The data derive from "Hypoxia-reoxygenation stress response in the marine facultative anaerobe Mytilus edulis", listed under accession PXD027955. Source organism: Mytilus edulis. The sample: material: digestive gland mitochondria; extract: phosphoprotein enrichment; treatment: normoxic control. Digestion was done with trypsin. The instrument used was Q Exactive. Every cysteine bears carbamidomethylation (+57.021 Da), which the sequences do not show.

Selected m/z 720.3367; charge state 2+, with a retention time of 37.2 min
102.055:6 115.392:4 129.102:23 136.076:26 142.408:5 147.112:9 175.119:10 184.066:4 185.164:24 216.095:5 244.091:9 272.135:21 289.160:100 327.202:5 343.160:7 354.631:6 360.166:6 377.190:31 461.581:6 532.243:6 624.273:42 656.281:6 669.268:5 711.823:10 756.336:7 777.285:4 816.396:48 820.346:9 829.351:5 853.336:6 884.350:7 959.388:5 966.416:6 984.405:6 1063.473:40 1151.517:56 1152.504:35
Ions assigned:
289.160  y2
1151.517  b10
816.396  b7
624.273  y5
1063.473  y9
377.190  b3
136.076  immonium Y
272.135  y2-NH3
175.119  y1
711.823  prec-NH3(2+)
343.160  internal LND
360.166  b3-NH3
966.416  y8
853.336  y7
532.243  y9(2+)
Suggested sequence: YGRPLNDGYDNR - 0.99
Mods: none
Molecular formula: C61H90N20O21
Monoisotopic mass: 1438.6589 Da
Precursor mass error: -0.1 ppm
Share of listed intensity explained: 68%
Bonds covered: 6 of 11
Residues whose order the peaks leave open: Y1-R3, N6-D7, G8-D10